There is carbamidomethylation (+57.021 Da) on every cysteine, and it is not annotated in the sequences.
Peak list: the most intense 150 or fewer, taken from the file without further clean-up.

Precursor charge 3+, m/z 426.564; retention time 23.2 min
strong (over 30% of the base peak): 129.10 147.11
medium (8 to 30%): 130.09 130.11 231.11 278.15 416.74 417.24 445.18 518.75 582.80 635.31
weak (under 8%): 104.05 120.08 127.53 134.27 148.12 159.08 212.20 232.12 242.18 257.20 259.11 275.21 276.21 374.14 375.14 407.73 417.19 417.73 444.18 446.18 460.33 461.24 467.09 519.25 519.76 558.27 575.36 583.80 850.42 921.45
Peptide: LKDASKEDIMK [99%]
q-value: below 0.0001 | Protein: Glycerol dehydrogenase (gldA, A0ABM5LTC0) | Taxon: Bacillus atrophaeus | Observed mass: 1276.670 Da | Order not fixed by the main ion series: S5-K6, E7-I9
Annotated peaks: 147.11 y1 +K | 278.15 y2 +M | 635.31 y5 +EDI | 850.42 y7 +SK | 921.45 y8 +A | 461.24 y8++ | 518.75 y9++ +D | 582.80 y10++ +K | 242.18 b2 +LK | 129.10 y1-H2O | 130.09 y1-NH3 | 104.05 imm(M) | 130.11 y1-H2O M+1 | 148.12 y1 M+1 | 519.25 y9++ M+1 | 519.76 y9++ M+2

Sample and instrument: This sample is of Bacillus atrophaeus ATCC 9372 origin. Conditions of this sample: strain: ATCC 9372; material: spores; extract: SDS-PAGE single band, trypsin digest. The protein sample was treated with trypsin for digestion. The instrument was Q Exactive HF.